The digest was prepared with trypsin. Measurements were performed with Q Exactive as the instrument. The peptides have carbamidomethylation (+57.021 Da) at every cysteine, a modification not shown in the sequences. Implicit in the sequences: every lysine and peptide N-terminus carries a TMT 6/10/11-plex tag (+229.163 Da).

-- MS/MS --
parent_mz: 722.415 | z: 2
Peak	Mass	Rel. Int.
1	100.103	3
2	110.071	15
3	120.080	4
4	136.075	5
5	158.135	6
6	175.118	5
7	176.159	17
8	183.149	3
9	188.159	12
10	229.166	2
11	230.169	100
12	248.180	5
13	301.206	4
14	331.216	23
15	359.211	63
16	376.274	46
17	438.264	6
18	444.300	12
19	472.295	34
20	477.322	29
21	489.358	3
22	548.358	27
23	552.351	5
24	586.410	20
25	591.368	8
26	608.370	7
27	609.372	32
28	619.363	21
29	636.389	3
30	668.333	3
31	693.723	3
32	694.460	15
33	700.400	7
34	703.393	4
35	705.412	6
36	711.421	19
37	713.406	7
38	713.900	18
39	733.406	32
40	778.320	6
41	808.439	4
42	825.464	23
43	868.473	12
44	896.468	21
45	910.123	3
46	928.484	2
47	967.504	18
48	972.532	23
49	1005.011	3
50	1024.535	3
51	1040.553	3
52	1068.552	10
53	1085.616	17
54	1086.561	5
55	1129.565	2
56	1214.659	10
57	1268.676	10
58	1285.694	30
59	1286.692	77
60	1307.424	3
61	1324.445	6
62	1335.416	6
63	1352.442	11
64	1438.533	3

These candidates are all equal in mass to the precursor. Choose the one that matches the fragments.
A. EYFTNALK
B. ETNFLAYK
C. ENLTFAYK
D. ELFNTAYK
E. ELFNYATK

E, i.e. ELFNYATK.

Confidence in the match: 99%
Matched peaks:
- 120.080: immonium F
- 136.075: immonium Y
- 230.169: cleaved tag
- 331.216: a1
- 359.211: b1
- 376.274: y1
- 444.300: a2
- 472.295: b2
- 477.322: y2
- 548.358: y3
- 591.368: a3
- 619.363: b3
- 705.412: a4
- 711.421: y4
- 713.406: precursor-H2O²⁺
- 713.900: precursor-NH3²⁺
- 733.406: b4
- 808.439: y5-NH3
- 825.464: y5
- 868.473: a5
- 896.468: b5
- 967.504: b6
- 972.532: y6
- 1040.553: a7
- 1068.552: b7
- 1085.616: y7